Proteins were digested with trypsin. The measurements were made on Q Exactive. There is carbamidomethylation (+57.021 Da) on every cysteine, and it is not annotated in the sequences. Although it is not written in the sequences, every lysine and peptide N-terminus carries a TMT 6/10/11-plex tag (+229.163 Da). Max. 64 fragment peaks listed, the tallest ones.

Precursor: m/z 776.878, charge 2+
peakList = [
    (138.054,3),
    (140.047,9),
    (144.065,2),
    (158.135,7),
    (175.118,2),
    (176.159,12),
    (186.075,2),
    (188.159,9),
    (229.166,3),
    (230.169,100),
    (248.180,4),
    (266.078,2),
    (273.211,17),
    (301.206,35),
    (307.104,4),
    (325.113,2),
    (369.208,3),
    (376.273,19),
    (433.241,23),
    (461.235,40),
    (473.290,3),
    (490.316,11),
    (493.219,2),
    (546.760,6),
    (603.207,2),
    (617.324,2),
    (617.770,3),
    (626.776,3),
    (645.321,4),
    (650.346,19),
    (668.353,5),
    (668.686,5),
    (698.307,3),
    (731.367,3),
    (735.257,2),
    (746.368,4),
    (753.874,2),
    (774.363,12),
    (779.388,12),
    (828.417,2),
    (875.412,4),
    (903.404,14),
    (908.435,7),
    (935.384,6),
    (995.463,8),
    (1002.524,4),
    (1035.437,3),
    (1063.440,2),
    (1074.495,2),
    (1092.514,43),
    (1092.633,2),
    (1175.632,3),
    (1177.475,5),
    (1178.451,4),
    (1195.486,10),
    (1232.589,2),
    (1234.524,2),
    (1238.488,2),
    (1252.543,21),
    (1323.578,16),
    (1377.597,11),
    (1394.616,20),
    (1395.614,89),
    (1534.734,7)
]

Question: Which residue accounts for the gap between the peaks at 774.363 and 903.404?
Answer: The interval measures 129.041 and matches glutamate (E), residue mass 129.043.

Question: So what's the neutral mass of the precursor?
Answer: 1551.741 Da, calculated as (m/z − 1.00728) × 2.

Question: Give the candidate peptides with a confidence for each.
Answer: ACPSEECNK (0.99)

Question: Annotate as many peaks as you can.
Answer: 376.273 is y1, 490.316 is y2, 650.346 is y3, 779.388 is y4, 908.435 is y5, 995.463 is y6, 1092.514 is y7, 546.760 is y7++, 1252.543 is y8, 626.776 is y8++, 301.206 is b1, 461.235 is b2, 645.321 is b4, 774.363 is b5, 903.404 is b6, 1063.440 is b7, 1177.475 is b8, 473.290 is y2-NH3, 1074.495 is y7-H2O, 1234.524 is y8-H2O, 617.770 is y8-H2O++, 273.211 is a1, 433.241 is a2, 617.324 is a4, 746.368 is a5, 875.412 is a6, 1035.437 is a7, 603.207 is internal-PSEEC, 230.169 is tag ion

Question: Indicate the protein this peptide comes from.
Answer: Replication protein A subunit (NEMVEDRAFT_v1g171280, A7SJL0), residues 490 to 498 (other genes whose proteins hold it: 1).

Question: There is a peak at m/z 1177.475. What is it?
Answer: The m/z 1177.475 peak is b8, meaning the first 8 residues (ACPSEECN), charge 1+.

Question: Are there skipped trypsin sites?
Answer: Missed cleavages: none.

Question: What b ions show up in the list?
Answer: b1, b2, b4, b5, b6, b7 and b8.